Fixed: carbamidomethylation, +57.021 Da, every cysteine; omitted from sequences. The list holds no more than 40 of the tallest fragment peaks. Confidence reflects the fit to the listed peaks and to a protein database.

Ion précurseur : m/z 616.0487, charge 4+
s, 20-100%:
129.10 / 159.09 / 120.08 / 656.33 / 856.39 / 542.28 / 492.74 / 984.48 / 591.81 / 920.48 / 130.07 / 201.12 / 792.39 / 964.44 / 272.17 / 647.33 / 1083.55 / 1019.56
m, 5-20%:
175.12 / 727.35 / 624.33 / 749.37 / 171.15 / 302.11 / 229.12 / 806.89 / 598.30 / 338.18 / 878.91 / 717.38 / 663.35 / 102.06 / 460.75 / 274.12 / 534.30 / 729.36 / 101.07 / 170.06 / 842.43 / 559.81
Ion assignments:
y1 +R: 175.12
y2 +Y: 338.18
y4 +M[+15.9949]I: 598.30
y5 +E: 727.35
y6 +E: 856.39
y7 +K: 984.48
y7++: 492.74
y8 +V: 1083.55
y8++: 542.28
y9++ +V: 591.81
y10++ +E: 656.33
y11++ +W: 749.37
y12++ +D: 806.89
y14++ +GS: 878.91
b9: 964.44
y5-CH4SO: 663.35
y6-CH4SO: 792.39
y7-CH4SO: 920.48
y7-CH4SO++: 460.75
y9-CH4SO++: 559.81
y10-CH4SO++: 624.33
y10-H2O++: 647.33
y11-CH4SO++: 717.38
internal EV-CO: 201.12
internal EV: 229.12
internal DW-CO: 274.12
internal DW: 302.11
imm. E: 102.06
imm. F: 120.08
imm. W: 159.09
Shortlist:
  IKDSFNGSDWEVVKEEM[+15.9949]IYR, probability 98%
Modifications: oxidation on M17 | Calculated mass: 2460.1631 Da | Precursor mass error: +1.0 ppm | Intensity explained: 76% | Species: Saccharomyces cerevisiae | Precursor neutral mass: 2460.166 Da | Residues whose order the peaks leave open: I1-N6, G7-S8, M17-I18

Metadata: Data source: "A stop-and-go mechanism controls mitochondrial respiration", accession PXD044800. Material from Saccharomyces cerevisiae was analysed. Sample conditions: material: mitochondria. Digested with trypsin. Data acquired on Orbitrap Exploris 480.